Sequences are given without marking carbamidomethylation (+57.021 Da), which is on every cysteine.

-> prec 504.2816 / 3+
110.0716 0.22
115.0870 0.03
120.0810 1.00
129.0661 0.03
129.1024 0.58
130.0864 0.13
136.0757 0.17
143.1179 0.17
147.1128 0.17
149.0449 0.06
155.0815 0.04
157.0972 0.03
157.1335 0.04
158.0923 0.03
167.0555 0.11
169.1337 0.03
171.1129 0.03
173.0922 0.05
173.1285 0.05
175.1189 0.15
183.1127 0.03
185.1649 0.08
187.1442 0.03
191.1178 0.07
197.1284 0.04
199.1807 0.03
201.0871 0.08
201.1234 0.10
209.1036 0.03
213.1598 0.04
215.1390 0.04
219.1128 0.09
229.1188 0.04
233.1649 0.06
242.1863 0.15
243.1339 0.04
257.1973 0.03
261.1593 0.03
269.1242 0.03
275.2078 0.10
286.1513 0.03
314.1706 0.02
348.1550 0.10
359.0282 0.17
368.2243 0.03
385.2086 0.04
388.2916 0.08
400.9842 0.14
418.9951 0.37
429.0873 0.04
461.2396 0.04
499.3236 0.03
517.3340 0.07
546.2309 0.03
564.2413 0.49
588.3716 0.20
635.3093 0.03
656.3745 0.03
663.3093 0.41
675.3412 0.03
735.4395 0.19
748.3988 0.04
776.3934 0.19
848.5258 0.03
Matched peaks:
120.08 imm(F)
129.10 y1-H2O+
130.09 y1-NH3+
136.08 imm(Y)
147.11 y1+
173.09 int AE-CO
185.16 int VL-CO
191.12 int FA-CO
201.09 int AE
213.16 int VL
215.14 int EL-CO
219.11 int FA
233.16 int LF-CO
242.19 int LK
243.13 int EL
257.20 y2-H2O+
261.16 int LF
269.12 b2-NH3+
275.21 y2+
286.15 b2+
314.17 int AEL
348.16 int FAE
368.22 y6++
388.29 y3+
461.24 int LFAE
499.32 y4-H2O+
517.33 y4+
546.23 b4-H2O+
564.24 b4+
588.37 y5+
663.31 b5+
735.44 y6+
748.40 a6+
776.39 b6+
848.53 y7+
Assignment: ERYDVLFAELKK
Assignment confidence: 0.99
Modifications: none
Molecular formula: C70H111N17O20
Bonds covered: 9 of 11
Organism: Aliivibrio salmonicida
Neutral mass: 1509.823 Da

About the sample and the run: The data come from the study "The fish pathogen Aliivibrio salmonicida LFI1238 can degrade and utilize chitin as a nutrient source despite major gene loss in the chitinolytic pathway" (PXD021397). Organism: Aliivibrio salmonicida LFI1238. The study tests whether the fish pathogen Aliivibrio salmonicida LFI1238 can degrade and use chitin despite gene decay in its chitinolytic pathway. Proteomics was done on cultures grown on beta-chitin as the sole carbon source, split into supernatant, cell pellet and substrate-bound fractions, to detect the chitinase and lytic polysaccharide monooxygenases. Sample conditions: strain: LFI1238; medium: minimal medium with 1% beta-chitin as sole carbon source; time: mid-exponential phase. The enzyme used for digestion was trypsin. The measurements used Q Exactive as the mass spectrometer and HCD for fragmentation.